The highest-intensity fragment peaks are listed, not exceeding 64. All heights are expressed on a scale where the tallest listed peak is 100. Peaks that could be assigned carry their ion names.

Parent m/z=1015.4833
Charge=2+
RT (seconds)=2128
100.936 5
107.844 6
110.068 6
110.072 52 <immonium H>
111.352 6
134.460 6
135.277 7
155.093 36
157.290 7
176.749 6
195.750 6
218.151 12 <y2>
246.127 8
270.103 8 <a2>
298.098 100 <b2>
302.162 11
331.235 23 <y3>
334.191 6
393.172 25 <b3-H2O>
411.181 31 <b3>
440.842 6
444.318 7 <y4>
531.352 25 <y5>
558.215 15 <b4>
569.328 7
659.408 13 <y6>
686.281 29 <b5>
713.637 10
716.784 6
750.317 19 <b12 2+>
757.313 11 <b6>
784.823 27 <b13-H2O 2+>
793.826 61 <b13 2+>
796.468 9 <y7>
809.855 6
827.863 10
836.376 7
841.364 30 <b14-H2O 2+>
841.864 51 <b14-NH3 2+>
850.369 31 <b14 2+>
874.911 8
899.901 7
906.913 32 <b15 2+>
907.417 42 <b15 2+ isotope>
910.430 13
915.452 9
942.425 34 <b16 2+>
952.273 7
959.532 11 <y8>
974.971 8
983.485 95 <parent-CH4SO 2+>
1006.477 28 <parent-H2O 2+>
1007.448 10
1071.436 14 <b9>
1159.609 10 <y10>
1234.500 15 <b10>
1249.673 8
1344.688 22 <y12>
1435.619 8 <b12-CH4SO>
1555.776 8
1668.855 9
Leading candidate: HC(cam)IM(ox)QANAEYHQSILAK
Confidence: 99%
Matched intensity: 78%
Backbone bonds with an ion: 14 of 16
Source protein: Programmed cell death 6-interacting protein (PDCD6IP, Q8WUM4)
Location: 249-265
Organism: Homo sapiens

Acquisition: The sample analysed here came from Homo sapiens. Sample conditions: material: bladder tissue; method: LC-MS/MS, Q Exactive HF. The proteins underwent trypsin digestion. Peptides were fragmented with HCD.